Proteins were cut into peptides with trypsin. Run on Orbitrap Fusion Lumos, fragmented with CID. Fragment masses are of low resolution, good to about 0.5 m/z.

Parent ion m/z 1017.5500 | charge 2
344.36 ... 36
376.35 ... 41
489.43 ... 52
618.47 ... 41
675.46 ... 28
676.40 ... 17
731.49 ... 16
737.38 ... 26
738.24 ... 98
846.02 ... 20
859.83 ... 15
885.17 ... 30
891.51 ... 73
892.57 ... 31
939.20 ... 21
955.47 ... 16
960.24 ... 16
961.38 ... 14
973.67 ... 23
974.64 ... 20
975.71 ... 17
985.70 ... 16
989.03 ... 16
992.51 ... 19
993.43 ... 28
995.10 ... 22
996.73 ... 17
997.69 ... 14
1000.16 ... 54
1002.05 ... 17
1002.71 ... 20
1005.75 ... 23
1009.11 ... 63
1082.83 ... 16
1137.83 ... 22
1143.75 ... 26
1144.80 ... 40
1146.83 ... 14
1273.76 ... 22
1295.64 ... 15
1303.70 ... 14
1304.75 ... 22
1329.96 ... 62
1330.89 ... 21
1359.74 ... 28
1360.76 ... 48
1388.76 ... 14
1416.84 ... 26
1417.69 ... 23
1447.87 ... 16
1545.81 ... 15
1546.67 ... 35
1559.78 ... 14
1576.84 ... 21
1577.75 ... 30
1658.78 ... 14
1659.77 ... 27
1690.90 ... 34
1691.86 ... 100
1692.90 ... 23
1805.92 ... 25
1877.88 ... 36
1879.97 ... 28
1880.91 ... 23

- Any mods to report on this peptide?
  Yes, namely a TMT 6/10/11-plex tag on the N-terminus and a TMT 6/10/11-plex tag on K13.

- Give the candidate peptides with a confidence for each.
  [TMT6plex]-NPSFSEEPWLEIK[TMT6plex]
Estimated confidence: 99%

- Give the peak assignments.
  y1+ 376.35; y2+ 489.43; y3+ 618.47; y4+ 731.49; y7+ 1143.75; y9+ 1359.74; y12+ 1690.90; y12++ 846.02; b1+ 344.36; b4+ 675.46; b6+ 891.51; b9+ 1303.70; b10+ 1416.84; b11+ 1545.81; b12+ 1658.78; y6-H2O+ 996.73; y11-NH3+ 1576.84; a7+ 992.51; a10+ 1388.76; b6+ M+1 892.57; b10+ M+1 1417.69

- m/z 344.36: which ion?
  m/z 344.36 is identified as b1+, representing the first residue (N), charge 1+.